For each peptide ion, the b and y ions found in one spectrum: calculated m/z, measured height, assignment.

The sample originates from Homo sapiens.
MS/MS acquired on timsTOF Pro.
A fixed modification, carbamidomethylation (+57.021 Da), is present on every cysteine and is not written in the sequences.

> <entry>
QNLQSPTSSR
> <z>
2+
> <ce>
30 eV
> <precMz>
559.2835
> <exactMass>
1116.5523
n	mz	INTENSITY	assignment
1	547.283	100.0	y5
2	571.283	68.5	b5
3	634.315	88.0	y6
4	762.374	69.6	y7
5	989.501	41.3	y9

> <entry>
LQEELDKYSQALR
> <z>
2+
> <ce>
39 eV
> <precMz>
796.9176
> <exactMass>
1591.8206
n	mz	INTENSITY	assignment
1	371.193	79.6	b3
2	487.299	93.8	y4
3	500.235	61.1	b4
4	574.331	68.2	y5
5	613.319	91.2	b5
6	737.394	74.3	y6
7	856.441	64.6	b7
8	865.489	78.8	y7
9	980.516	66.4	y8
10	1019.504	56.6	b8
11	1093.600	100.0	y9
12	1305.632	42.5	b11
13	1351.685	62.0	y11

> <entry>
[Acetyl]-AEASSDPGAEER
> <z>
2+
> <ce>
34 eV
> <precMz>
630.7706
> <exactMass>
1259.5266
n	mz	INTENSITY	assignment
1	243.098	57.5	b2
2	314.135	100.0	b3
3	401.167	38.8	b4
4	561.263	55.6	y5
5	658.315	53.3	y6
6	773.342	45.8	y7
7	860.374	51.4	y8
8	947.406	71.0	y9
9	1018.444	37.8	y10

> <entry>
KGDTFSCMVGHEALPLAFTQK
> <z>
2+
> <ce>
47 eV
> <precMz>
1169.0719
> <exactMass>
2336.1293
n	mz	INTENSITY	assignment
1	301.151	73.7	b3
2	376.219	65.2	y3
3	523.287	100.0	y4
4	549.267	38.1	b5
5	594.325	66.9	y5
6	636.299	95.8	b6
7	796.329	39.0	b7
8	804.461	54.2	y7
9	917.545	86.4	y8
10	927.370	16.9	b8
11	988.583	42.4	y9
12	1026.438	43.2	b9
13	1083.460	39.0	b10
14	1117.625	56.8	y10
15	1220.519	38.1	b11
16	1254.684	61.9	y11
17	1311.706	91.5	y12
18	1349.561	41.5	b12
19	1533.682	28.0	b14

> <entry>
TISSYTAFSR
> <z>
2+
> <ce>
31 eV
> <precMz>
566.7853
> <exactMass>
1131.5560
n	mz	INTENSITY	assignment
1	480.257	64.9	y4
2	581.304	60.4	y5
3	744.367	100.0	y6
4	831.400	33.3	y7
5	918.432	64.9	y8

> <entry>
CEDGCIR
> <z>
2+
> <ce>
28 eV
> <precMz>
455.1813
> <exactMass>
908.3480
n	mz	INTENSITY	assignment
1	288.203	29.5	y2
2	290.081	26.0	b2
3	448.234	23.2	y3
4	505.255	50.0	y4
5	620.282	42.9	y5
6	749.325	100.0	y6